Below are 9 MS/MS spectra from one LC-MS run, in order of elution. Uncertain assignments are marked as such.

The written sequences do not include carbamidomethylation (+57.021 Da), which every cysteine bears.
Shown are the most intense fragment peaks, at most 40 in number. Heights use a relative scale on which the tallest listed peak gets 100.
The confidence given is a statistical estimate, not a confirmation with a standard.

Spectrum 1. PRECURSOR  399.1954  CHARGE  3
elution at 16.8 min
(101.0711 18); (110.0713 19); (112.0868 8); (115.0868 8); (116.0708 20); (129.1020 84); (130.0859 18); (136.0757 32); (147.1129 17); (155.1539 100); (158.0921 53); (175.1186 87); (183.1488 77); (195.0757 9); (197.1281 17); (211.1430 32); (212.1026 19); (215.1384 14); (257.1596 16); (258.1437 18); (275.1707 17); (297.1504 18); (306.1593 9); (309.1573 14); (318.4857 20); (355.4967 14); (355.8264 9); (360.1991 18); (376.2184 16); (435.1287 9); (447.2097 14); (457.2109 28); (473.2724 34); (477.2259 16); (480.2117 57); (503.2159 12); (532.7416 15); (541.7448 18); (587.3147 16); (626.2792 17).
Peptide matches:
  LEALKENGGAR + a calcium ion in place of two protons (+37.947 Da) (site open) - good, 90%
Organism: Homo sapiens
Annotated peaks: imm. R-17 at 112.0868, y(1)-17 at 158.0921, y(1) at 175.1186, a(2) at 215.1384, y(9)^3 at 318.4857, y(4) at 360.1991, b(8)^2 at 447.2097, y(5)-17 at 457.2109, y(9)^2 at 477.2259, int ALKE[+37.9469] at 480.2117, y(10)-18^2 at 532.7416, y(10)^2 at 541.7448

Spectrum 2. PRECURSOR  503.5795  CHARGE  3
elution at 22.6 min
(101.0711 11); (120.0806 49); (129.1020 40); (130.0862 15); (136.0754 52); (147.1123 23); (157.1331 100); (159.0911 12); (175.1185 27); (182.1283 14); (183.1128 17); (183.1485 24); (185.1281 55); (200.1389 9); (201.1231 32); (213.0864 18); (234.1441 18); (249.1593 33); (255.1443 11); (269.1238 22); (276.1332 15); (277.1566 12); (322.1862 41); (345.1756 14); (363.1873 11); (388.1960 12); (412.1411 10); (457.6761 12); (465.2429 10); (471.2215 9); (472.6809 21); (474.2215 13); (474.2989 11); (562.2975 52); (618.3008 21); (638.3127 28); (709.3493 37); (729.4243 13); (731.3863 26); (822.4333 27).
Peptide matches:
  IPIEDGSGEVVLSR + a calcium ion in place of two protons (+37.947 Da) (site open) - tentative, 40%
Annotated peaks: y(1) at 175.1185, a(2) at 183.1485, y(9)^2 at 471.2215, y(4) at 474.2989

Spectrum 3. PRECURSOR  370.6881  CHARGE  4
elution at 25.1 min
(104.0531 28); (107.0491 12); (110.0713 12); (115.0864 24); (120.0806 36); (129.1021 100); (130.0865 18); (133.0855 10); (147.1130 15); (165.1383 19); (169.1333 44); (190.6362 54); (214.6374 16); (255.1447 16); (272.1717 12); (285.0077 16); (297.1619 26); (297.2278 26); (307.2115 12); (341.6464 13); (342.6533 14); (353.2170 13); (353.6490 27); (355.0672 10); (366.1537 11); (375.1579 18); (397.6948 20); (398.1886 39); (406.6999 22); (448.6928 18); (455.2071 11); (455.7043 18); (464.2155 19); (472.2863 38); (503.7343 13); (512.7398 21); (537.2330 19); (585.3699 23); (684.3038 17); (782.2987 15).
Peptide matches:
  MKPVPDLVPGNFK with a calcium ion in place of two protons (+37.947 Da) (unlocalised) - tentative, 40%
Annotated peaks: imm. M at 104.0531, imm. F at 120.0806, y(1)-18 at 129.1021, y(1)-17 at 130.0865, y(1) at 147.1130, b(6)^2 at 353.6490, y(8)-18^2 at 455.2071, y(8)-17^2 at 455.7043, y(8)^2 at 464.2155, y(9)-18^2 at 503.7343, y(9)^2 at 512.7398

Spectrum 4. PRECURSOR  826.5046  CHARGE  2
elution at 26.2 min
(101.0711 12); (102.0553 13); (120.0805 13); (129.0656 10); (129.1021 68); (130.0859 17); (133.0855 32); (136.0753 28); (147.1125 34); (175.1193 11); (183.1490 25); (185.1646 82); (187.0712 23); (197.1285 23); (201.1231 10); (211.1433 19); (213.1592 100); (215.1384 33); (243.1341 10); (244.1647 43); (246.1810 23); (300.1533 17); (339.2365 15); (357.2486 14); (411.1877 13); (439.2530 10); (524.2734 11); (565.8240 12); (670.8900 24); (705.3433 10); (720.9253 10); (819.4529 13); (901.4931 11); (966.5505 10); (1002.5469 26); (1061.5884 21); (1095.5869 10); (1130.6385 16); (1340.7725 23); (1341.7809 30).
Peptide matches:
  VIVPLKTGLQEVEVK - firm, 99%
Chemical formula: C76H134N18O22
Calculated monoisotopic mass: 1650.9920 Da
Cleavages seen: 7 of 14
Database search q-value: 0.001
Organism: Homo sapiens
Annotated peaks: imm. Q at 101.0711, imm. E at 102.0553, y(1)-18 at 129.1021, y(1)-17 at 130.0859, y(1) at 147.1125, a(2) at 185.1646, b(2) at 213.1592, y(2) at 246.1810, int PLK at 339.2365, y(10)^2 at 565.8240, y(12)^2 at 670.8900, y(8) at 901.4931, y(9) at 1002.5469, y(10) at 1130.6385, y(12) at 1340.7725, y(12) iso1 at 1341.7809

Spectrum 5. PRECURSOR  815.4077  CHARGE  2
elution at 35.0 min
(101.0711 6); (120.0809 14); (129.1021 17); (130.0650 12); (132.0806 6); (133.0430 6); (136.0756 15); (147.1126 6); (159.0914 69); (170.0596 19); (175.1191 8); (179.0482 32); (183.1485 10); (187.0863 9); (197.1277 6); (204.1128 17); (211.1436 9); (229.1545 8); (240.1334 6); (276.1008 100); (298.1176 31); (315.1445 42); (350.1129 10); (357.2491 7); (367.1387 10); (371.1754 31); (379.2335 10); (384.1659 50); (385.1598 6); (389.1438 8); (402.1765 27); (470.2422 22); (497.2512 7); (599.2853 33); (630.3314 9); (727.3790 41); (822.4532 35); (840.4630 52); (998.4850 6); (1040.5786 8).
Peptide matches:
  WQSIPLCVEKIPC - fair, 75%
Annotated peaks: imm. Q at 101.0711, imm. C(cam) at 133.0430, imm. W at 159.0914, y(1) at 179.0482, int IP-28 at 183.1485, int IP at 211.1436, y(2) at 276.1008, b(2)-17 at 298.1176, b(2) at 315.1445, y(3)-18 at 371.1754, b(3)-18 at 384.1659, b(3) at 402.1765, int PLCV at 470.2422, b(4)-18 at 497.2512, int PLCVE at 599.2853, y(6)-18 at 727.3790

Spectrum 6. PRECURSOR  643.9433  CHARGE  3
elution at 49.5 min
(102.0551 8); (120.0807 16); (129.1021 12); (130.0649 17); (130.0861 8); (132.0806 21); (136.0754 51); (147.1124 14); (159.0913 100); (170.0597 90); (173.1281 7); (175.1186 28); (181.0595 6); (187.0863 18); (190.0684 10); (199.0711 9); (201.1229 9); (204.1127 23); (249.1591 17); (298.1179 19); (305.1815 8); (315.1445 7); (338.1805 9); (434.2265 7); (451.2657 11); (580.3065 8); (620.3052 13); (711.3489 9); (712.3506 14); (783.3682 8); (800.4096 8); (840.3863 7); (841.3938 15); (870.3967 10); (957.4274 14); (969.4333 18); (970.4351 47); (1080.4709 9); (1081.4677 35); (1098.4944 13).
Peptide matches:
  LYGSEAFATDFQDSAAAK + a calcium ion in place of two protons (+37.947 Da) (site open) - tentative, 40%
Annotated peaks: imm. E at 102.0551, imm. F at 120.0807, y(1)-18 at 129.1021, y(1)-17 at 130.0861, imm. Y at 136.0754, y(1) at 147.1124, y(2)-17 at 201.1229, a(2) at 249.1591

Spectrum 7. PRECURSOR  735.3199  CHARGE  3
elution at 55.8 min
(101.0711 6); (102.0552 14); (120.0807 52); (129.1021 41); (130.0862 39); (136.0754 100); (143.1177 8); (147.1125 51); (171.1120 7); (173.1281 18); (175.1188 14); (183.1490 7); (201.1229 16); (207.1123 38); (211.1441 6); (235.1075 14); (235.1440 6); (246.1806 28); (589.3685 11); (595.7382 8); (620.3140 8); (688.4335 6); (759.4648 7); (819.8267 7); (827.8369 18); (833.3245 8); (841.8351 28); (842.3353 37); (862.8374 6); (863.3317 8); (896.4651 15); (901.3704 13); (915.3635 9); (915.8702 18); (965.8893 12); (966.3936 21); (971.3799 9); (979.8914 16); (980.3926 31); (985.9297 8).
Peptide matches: unknown

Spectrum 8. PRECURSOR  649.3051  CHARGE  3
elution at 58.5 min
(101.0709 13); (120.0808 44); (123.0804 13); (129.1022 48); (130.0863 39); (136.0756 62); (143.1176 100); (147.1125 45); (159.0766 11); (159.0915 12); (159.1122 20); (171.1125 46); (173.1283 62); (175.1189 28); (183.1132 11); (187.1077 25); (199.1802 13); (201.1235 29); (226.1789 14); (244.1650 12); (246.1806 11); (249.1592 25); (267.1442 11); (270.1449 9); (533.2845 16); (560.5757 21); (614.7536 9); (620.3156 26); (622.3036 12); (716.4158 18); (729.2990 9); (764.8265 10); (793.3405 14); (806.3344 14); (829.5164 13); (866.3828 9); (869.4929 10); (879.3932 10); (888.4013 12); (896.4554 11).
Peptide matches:
  AVLDVFEEGTEASAATAVK, carrying a calcium ion in place of two protons (+37.947 Da) at an undetermined site - tentative, 40%
Annotated peaks: imm. F at 120.0808, y(1)-18 at 129.1022, y(1)-17 at 130.0863, a(2) at 143.1176, y(1) at 147.1125, y(3)^2 at 159.1122, b(2) at 171.1125, y(4)-17^2 at 201.1235, y(2) at 246.1806, y(17)-18^2 at 879.3932, y(17)^2 at 888.4013

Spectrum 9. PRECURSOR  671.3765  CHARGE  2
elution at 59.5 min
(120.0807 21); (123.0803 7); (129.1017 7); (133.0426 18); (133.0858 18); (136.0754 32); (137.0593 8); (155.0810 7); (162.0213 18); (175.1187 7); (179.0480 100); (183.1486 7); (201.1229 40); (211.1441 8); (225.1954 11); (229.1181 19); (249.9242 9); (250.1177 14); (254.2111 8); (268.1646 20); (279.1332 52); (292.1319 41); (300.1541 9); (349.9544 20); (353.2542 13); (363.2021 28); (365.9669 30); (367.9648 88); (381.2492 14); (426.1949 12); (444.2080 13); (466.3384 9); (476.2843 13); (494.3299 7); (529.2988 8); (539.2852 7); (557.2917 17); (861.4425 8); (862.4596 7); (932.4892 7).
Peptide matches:
  DIASGLIGPLIIC - firm, 99%
Chemical formula: C60H104N14O18S
Calculated monoisotopic mass: 1340.7374 Da
Cleavages seen: 6 of 12
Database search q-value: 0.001
Annotated peaks: imm. C(cam) at 133.0426, y(1) at 179.0480, a(2) at 201.1229, b(2) at 229.1181, int IGP at 268.1646, y(2) at 292.1319, b(3) at 300.1541, int LIGP at 381.2492, b(5)-18 at 426.1949, b(5) at 444.2080, a(6) at 529.2988, b(6)-18 at 539.2852, b(6) at 557.2917

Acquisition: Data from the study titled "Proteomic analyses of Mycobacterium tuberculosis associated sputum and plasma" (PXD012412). Species listed for the study: Mycobacterium tuberculosis and Homo sapiens. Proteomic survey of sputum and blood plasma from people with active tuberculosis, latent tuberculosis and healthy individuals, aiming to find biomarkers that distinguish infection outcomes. Experimental condition: material: blood plasma; extract: FASP tryptic digest. Proteins were subjected to digestion with trypsin. Peptides were fragmented with HCD and the spectra were recorded on Q Exactive.